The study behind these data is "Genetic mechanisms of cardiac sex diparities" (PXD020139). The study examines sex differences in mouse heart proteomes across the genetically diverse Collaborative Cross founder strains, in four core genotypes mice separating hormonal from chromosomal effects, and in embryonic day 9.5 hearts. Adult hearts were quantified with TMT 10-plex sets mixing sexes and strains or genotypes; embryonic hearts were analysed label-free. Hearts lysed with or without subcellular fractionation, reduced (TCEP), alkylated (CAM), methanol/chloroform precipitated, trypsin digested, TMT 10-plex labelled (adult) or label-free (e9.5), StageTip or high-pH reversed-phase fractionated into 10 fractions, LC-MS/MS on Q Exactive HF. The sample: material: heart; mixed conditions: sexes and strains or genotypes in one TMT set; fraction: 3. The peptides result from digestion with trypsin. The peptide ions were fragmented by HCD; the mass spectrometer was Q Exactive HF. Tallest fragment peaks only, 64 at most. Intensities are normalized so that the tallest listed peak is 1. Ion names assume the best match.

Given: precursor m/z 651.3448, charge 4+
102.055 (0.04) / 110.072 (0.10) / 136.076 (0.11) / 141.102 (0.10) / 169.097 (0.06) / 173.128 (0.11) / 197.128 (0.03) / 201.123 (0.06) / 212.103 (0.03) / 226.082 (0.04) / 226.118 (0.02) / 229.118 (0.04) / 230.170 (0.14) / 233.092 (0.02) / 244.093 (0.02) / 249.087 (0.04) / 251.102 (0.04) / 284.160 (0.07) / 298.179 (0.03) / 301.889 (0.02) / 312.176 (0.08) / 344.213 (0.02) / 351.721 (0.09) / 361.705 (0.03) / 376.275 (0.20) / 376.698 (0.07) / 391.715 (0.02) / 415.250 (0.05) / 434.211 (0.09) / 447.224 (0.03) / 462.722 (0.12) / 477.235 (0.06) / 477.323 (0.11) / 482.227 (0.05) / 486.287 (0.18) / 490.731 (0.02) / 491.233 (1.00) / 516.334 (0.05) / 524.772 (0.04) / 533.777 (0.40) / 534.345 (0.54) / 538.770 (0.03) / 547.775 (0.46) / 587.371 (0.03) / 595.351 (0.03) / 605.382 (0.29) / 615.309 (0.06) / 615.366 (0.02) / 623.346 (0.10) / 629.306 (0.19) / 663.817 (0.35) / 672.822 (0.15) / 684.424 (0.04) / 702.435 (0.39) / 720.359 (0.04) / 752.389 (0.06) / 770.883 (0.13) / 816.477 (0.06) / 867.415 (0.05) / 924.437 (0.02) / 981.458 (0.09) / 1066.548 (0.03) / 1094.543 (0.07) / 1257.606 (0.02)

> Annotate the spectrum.
376.275 [y1], 477.323 [y2], 534.345 [y3], 605.382 [y4], 702.435 [y5], 351.721 [y5++], 816.477 [y6], 344.213 [b1], 415.250 [b2], 486.287 [b3], 623.346 [b4], 312.176 [b4++], 752.389 [b5], 376.698 [b5++], 867.415 [b6], 434.211 [b6++], 924.437 [b7], 462.722 [b7++], 981.458 [b8], 491.233 [b8++], 1094.543 [b9], 547.775 [b9++], 1257.606 [b10], 629.306 [b10++], 672.822 [b11++], 516.334 [y3-H2O], 587.371 [y4-H2O], 684.424 [y5-H2O], 482.227 [b8-H2O++], 538.770 [b9-H2O++], 663.817 [b11-H2O++], 720.359 [b12-H2O++], 770.883 [b13-H2O++], 595.351 [a4], 1066.548 [a9], 141.102 [int. PA-CO], 169.097 [int. PA], 173.128 [int. SL-CO], 201.123 [int. SL], 212.103 [int. NP], 226.082 [int. EN-H2O], 226.118 [int. PAG], 229.118 [int. VE], 233.092 [int. YS-H2O], 244.093 [int. EN], 251.102 [int. YS], 102.055 [imm E], 110.072 [imm H], 136.076 [imm Y], 230.170 [tag ion]

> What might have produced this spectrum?
[TMT6plex]-NAAHEDGGIYSLTVENPAGTK[TMT6plex], high, 99%

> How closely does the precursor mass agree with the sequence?
The error is +2.3 ppm relative to the theoretical m/z of 651.3433.

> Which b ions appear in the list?
b1, b2, b3, b4, b5, b6, b7, b8, b9, b10 and b11.

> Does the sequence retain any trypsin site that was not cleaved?
There are none.

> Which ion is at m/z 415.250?
m/z 415.250: b2, the first 2 residues (NA), charge 1+.